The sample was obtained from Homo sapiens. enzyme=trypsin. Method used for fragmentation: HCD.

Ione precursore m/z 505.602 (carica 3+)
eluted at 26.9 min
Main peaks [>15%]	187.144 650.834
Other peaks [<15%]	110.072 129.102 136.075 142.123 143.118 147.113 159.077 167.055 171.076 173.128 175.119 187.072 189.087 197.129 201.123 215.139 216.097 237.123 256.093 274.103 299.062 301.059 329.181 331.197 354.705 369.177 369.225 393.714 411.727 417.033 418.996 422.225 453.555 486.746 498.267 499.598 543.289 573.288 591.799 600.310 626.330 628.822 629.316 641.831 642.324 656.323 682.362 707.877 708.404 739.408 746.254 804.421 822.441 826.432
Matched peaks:
y1+: 175.119
y7++: 393.714
y8++: 422.225
y9++: 486.746
y10++: 543.289
y11++: 600.310
y12++: 650.834
b2+: 215.139
y6-NH3+: 682.362
y11-NH3++: 591.799
y12-H2O++: 641.831
y12-NH3++: 642.324
b2-H2O+: 197.129
a2+: 187.144
precursor-H2O+++: 499.598
internal EG-CO: 159.077
internal EG: 187.072
internal TN: 216.097
internal EGS-H2O: 256.093
internal EGS: 274.103
internal ITN: 329.181
Leading candidate: TITNLEGSPSRSPR
Posterior probability: 0.99
Elemental formula: C62H107N21O23 | Calculated monoisotopic mass: 1513.7849 Da | Bonds covered: 7 of 13 | Protein: ERC protein 2 (ERC2, O15083) | Protein's organism: Homo sapiens